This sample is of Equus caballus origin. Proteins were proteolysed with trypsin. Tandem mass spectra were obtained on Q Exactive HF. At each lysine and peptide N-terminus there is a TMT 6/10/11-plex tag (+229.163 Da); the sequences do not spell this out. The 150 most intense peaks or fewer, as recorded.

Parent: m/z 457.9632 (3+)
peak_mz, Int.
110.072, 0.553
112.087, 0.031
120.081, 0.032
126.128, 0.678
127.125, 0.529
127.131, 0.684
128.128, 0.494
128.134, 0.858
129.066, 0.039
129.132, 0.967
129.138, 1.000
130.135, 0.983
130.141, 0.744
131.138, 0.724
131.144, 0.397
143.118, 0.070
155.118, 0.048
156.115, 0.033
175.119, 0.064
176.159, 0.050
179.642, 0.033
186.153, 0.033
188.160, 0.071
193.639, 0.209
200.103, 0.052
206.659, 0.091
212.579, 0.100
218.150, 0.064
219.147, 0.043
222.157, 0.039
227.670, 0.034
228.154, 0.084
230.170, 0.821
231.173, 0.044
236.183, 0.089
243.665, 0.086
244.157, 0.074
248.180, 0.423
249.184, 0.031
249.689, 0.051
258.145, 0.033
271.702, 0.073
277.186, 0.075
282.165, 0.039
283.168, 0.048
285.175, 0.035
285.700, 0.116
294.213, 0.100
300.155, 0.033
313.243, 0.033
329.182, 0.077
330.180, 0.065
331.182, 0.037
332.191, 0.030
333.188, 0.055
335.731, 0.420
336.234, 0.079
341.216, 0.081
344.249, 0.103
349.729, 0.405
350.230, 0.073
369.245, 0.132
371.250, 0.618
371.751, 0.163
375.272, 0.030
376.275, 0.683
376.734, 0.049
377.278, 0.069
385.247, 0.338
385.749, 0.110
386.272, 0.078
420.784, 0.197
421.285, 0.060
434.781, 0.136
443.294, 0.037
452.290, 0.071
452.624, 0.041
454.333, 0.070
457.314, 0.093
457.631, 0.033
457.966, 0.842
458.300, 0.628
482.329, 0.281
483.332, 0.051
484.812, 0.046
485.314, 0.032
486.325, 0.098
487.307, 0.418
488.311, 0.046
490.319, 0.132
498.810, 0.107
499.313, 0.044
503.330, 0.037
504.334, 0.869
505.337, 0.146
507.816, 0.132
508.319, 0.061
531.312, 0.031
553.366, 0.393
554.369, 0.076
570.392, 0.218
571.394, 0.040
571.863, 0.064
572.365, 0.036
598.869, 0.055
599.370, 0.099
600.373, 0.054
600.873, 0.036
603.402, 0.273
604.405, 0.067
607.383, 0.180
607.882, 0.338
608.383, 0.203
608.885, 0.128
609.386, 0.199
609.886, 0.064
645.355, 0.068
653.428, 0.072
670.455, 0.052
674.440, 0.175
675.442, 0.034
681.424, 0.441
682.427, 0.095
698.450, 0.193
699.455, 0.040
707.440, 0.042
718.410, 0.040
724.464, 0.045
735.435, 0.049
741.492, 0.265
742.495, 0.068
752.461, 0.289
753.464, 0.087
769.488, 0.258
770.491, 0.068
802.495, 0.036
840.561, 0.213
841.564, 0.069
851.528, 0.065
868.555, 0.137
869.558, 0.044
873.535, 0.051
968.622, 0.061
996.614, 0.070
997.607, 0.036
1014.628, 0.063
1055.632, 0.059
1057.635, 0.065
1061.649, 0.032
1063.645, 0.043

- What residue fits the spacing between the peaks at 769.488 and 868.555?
  gap=99.067; residue=valine (V); residue mass=99.068

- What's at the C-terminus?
  K, lysine.

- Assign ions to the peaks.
  376.28 (y1); 504.33 (y2); 603.40 (y3); 674.44 (y4); 802.50 (y5); 873.54 (y6); 386.27 (b1); 193.64 (b1^2); 570.39 (b3); 285.70 (b3^2); 698.45 (b4); 349.73 (b4^2); 769.49 (b5); 385.25 (b5^2); 868.56 (b6); 434.78 (b6^2); 996.61 (b7); 498.81 (b7^2); 486.33 (y2-H2O); 487.31 (y2-NH3); 244.16 (y2-NH3^2); 482.33 (b2-NH3); 553.37 (b3-NH3); 277.19 (b3-NH3^2); 681.42 (b4-NH3); 341.22 (b4-NH3^2); 752.46 (b5-NH3); 376.73 (b5-NH3^2); 851.53 (b6-NH3); 670.46 (a4); 741.49 (a5); 840.56 (a6); 968.62 (a7); 452.29 (prec-NH3^3); 457.97 (prec^3); 200.10 (AQ internal); 112.09 (Imm-R-NH3); 230.17 (whole tag); 126.13 (tag reporter); 127.13 (tag reporter); 127.13 (tag reporter); 128.13 (tag reporter); 128.13 (tag reporter); 129.13 (tag reporter); 129.14 (tag reporter); 130.14 (tag reporter); 130.14 (tag reporter); 131.14 (tag reporter); 131.14 (tag reporter); 231.17 (whole tag M+1); 350.23 (b4^2 M+1); 377.28 (y1 M+1); 385.75 (b5^2 M+1); 452.62 (prec-NH3^3 M+1); 458.30 (prec^3 M+1); 483.33 (b2-NH3 M+1); 488.31 (y2-NH3 M+1); 499.31 (b7^2 M+1); 505.34 (y2 M+1); 554.37 (b3-NH3 M+1); 571.39 (b3 M+1); 604.41 (y3 M+1); 675.44 (y4 M+1); 682.43 (b4-NH3 M+1); 699.46 (b4 M+1); 742.50 (a5 M+1); 753.46 (b5-NH3 M+1); 770.49 (b5 M+1); 841.56 (a6 M+1); 869.56 (b6 M+1)

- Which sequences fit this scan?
    RIAQAVQK: 99%